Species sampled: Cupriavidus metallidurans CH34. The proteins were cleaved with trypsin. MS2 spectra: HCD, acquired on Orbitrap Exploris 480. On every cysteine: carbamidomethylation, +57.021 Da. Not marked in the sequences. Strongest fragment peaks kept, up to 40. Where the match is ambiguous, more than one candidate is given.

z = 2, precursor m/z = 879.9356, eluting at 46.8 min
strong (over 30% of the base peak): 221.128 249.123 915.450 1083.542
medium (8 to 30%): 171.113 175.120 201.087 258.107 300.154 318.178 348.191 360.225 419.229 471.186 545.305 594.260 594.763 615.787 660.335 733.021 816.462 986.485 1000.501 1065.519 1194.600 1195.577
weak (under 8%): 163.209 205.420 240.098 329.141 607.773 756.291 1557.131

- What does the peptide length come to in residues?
  It contains 18 residues.

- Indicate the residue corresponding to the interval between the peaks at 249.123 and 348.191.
  Spacing 99.068 -> valine (V), residue mass 99.068.

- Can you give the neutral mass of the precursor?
  The neutral mass is 1757.857 Da, from (m/z − 1.00728) × 2.

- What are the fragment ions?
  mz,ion
360.225,y4
545.305,y6 +GQ
660.335,y7 +D
915.450,y10 +PSA
986.485,y11 +A
1083.542,y12 +P
249.123,b2 +TF
348.191,b3 +V
419.229,b4 +A
1065.519,y12-H2O
221.128,a2
171.113,internal VA
201.087,internal AE
240.098,internal EQ-H2O
258.107,internal EQ
300.154,internal VAE
318.178,internal FVA

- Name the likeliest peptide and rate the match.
  TFVAEQPAPSADGQGGVK (0.99)

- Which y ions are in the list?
  y4, y6, y7, y10, y11 and y12.